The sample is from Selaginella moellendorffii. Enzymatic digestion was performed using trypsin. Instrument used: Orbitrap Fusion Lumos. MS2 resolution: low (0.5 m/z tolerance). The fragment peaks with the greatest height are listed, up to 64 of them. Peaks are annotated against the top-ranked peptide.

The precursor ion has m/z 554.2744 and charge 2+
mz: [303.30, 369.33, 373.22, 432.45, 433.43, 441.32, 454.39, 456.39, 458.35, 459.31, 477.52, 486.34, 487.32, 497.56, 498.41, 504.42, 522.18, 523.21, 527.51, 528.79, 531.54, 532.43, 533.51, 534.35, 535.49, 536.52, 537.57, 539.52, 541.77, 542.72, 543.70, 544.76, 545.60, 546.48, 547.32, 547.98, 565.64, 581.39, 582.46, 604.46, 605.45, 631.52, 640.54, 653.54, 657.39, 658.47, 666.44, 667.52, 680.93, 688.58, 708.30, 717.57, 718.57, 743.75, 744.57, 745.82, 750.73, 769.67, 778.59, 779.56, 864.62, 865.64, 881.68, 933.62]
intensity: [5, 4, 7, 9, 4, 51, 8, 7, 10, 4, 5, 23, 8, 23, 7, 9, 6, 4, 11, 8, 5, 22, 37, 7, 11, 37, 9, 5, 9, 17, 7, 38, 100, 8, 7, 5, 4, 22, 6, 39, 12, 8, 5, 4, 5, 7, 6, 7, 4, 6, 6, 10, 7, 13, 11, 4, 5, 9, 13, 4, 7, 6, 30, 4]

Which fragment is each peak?
545.60 [precursor-H2O 2+] | 604.46 [y5] | 533.51 [y4] | 486.34 [b4-H2O] | 605.45 [y5 iso1] | 717.57 [y6] | 432.45 [y3] | 504.42 [b4] | 534.35 [y4 iso1] | 658.47 [b6-H2O] | 864.62 [y7] | 373.22 [b3-H2O] | 303.30 [y2] | 933.62 [b8]

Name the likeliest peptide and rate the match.
ENFIATEQR (prob. 99%)

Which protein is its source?
Glycosyltransferase (SELMODRAFT_186038, D8T737), residues 44 to 52; it is shared, with other genes numbering 2.